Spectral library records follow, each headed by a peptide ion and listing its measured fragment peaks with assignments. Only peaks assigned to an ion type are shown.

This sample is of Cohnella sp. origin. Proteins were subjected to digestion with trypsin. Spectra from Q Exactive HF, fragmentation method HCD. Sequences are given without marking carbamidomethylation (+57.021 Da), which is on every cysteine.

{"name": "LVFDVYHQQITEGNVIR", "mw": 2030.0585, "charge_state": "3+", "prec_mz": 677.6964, "peak_list": [[1157.6277,20,"y10"],[1029.5670,13,"y9"],[909.9620,78,"y15^2"],[836.4182,17,"y14^2"],[788.4297,29,"y7"],[647.8486,26,"y11^2"],[558.3409,13,"y5"],[362.1740,22,"VFD internal"],[213.1602,40,"b2"],[185.1654,100,"a2"],[175.1196,35,"y1"],[136.0759,19,"Y immonium"],[120.0812,40,"F immonium"],[110.0717,16,"H immonium"]]}
P(correct): 99%

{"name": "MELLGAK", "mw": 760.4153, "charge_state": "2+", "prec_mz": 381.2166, "peak_list": [[630.3836,77,"y6"],[612.3735,16,"y6-H2O"],[501.3402,62,"y5"],[388.2561,29,"y4"],[374.1779,7,"b3"],[284.1978,8,"LLG internal"],[275.1718,44,"y3"],[261.0912,34,"b2"],[243.1342,5,"EL internal"],[233.0961,53,"a2"],[227.1758,6,"LL internal"],[218.1499,12,"y2"],[199.1805,6,"LL-CO internal"],[171.1132,6,"LG internal"],[147.1132,41,"y1"],[130.0869,20,"y1-NH3"],[129.1027,32,"y1-H2O"],[104.0535,100,"M immonium"]]}
P(correct): 99%

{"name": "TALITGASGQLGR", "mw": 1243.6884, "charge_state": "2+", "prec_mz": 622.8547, "peak_list": [[959.5339,31,"y10"],[846.4427,100,"y9"],[745.3962,54,"y8"],[688.3698,15,"y7"],[617.3397,17,"y6"],[286.1768,62,"b3"],[175.1195,31,"y1"],[173.0927,42,"b2"],[145.0978,15,"a2"]]}
P(correct): 99%

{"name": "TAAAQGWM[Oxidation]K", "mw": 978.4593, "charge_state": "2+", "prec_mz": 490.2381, "peak_list": [[807.3813,25,"y7"],[743.3817,14,"y7-CH4SO"],[672.3497,10,"y6-CH4SO"],[537.2496,12,"y4"],[473.2476,9,"y4-CH4SO"],[244.1293,11,"b3"],[226.1192,43,"b3-H2O"],[173.0922,39,"b2"],[155.0815,7,"b2-H2O"],[147.1129,35,"y1"],[145.0974,51,"a2"],[130.0866,18,"y1-NH3"],[129.1025,100,"y1-H2O"],[101.0715,8,"Q immonium"]]}
P(correct): 98%